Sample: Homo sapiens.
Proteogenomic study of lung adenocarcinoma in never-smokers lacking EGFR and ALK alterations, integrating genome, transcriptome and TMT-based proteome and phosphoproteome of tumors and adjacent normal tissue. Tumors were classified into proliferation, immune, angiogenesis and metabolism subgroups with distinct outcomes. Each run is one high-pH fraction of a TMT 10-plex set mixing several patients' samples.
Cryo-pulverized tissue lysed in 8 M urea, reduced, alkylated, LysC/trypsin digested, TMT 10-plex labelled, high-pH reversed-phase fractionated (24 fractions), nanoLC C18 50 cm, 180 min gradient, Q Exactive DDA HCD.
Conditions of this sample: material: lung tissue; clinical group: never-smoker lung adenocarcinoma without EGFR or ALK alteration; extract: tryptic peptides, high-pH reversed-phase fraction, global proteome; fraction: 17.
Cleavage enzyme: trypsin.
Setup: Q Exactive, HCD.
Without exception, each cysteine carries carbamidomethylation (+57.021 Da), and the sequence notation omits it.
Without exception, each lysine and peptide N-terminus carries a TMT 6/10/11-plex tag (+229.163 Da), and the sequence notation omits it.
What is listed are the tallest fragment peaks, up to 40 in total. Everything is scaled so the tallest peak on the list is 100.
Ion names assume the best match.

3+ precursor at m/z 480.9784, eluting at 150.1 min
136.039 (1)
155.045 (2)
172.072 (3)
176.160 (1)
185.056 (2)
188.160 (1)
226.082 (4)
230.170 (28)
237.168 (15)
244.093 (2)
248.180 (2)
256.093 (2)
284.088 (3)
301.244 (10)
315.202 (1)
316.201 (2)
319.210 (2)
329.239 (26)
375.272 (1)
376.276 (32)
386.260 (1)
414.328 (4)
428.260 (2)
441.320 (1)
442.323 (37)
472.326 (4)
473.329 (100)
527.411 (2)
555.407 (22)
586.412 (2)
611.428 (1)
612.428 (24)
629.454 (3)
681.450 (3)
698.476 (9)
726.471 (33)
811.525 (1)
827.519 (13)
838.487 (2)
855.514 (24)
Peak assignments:
172.072 int. GN
226.082 int. NE-H2O
230.170 intact tag
237.168 y2^2
244.093 int. NE
301.244 a1
329.239 b1
376.276 y1
414.328 a2
442.323 b2
473.329 y2
527.411 a3
555.407 b3
586.412 y3
612.428 b4
698.476 a5
726.471 b5
827.519 a6
838.487 b6-NH3
855.514 b6
Shortlist:
1) VILGNELPK (99%)
Modified residues: only the fixed ones
Monoisotopic mass: 1439.9117 Da
Matched intensity: 91%
Bond coverage: 8 of 8
Source protein: Proteasome subunit beta type-9 (PSMB9, P28065)
Organism: Homo sapiens
Measured neutral mass: 1439.913 Da
Order taken from the database: none